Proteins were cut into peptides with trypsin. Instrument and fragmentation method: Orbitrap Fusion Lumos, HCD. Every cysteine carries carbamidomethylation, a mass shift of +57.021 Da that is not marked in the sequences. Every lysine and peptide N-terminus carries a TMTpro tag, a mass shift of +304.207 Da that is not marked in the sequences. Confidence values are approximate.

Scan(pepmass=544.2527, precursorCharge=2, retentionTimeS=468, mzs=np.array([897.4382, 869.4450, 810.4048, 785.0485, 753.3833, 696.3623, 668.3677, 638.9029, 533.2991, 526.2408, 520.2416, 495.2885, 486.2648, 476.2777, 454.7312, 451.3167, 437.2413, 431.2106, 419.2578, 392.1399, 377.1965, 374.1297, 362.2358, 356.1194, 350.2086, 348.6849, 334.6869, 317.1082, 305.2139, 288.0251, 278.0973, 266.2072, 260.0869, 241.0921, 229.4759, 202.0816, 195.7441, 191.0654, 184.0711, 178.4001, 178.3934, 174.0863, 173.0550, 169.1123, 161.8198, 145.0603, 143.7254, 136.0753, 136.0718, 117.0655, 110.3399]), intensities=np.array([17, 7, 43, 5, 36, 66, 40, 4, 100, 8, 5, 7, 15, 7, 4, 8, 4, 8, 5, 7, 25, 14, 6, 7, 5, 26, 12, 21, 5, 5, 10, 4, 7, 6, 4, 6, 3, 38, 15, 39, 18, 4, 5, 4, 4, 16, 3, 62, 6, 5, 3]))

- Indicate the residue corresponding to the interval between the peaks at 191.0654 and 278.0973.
  A difference of 87.0319 is observed; it matches serine (S), residue mass 87.0320.

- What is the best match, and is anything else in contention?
  GGGGYGGSGD
Confidence in the match: 0.99

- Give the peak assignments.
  {"b4": 533.2991, "b5": 696.3623, "immonium Y": 136.0753, "b7": 810.4048, "a5": 668.3677, "y2": 191.0654, "b6": 753.3833, "y4-H2O": 317.1082, "b8": 897.4382, "int GS": 145.0603, "int GGS-H2O": 184.0711, "y5-H2O": 374.1297, "y3": 278.0973, "a8": 869.4450, "b3": 476.2777, "y3-H2O": 260.0869, "y5": 392.1399, "b1": 362.2358, "int GGS": 202.0816, "cleaved tag": 305.2139, "int GS-CO": 117.0655, "y2-H2O": 173.0550, "b2": 419.2578}